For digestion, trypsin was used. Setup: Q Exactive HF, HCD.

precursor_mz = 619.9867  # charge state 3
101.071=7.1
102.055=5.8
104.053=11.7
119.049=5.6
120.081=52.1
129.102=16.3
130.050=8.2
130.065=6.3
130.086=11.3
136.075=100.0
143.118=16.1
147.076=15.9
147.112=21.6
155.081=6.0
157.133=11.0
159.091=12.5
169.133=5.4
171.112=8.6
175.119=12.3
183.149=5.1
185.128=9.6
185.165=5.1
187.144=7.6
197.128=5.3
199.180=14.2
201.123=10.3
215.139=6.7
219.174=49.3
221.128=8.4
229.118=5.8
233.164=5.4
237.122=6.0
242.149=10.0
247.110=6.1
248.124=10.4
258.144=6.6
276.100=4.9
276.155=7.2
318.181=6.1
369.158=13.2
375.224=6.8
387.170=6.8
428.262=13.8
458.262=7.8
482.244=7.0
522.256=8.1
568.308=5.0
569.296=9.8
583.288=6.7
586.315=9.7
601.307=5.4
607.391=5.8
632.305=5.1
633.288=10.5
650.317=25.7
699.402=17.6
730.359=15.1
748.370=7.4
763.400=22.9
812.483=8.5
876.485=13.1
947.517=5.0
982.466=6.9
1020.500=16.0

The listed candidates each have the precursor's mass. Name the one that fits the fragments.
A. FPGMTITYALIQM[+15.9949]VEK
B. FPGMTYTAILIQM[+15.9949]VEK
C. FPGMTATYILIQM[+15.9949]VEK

The answer is A, FPGMTITYALIQM[+15.9949]VEK. b and y ions matched: 10 for A, 8 for B and 8 for C.

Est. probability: 99%
Labelled peaks:
* 101.07 = imm. Q
* 102.06 = imm. E
* 104.05 = imm. M
* 120.08 = imm. F
* 129.10 = y1-H2O
* 130.09 = y1-NH3
* 136.08 = imm. Y
* 147.11 = y1
* 155.08 = internal PG
* 157.13 = internal AL-CO
* 185.13 = internal AL
* 187.14 = internal TI-CO
* 197.13 = internal TI-H2O
* 201.12 = internal VE-CO
* 215.14 = internal TI
* 229.12 = internal VE
* 242.15 = internal IQ
* 247.11 = internal M[+15.9949]V
* 258.14 = y2-H2O
* 276.10 = internal QM[+15.9949]
* 276.16 = y2
* 375.22 = y3
* 387.17 = internal PGMT
* 458.26 = y4-CH4SO
* 522.26 = y4
* 586.32 = y5-CH4SO
* 632.31 = y5-H2O
* 633.29 = y5-NH3
* 650.32 = y5
* 699.40 = y6-CH4SO
* 730.36 = b7-H2O
* 748.37 = b7
* 763.40 = y6
* 812.48 = y7-CH4SO
* 876.49 = y7
* 947.52 = y8
* 982.47 = b9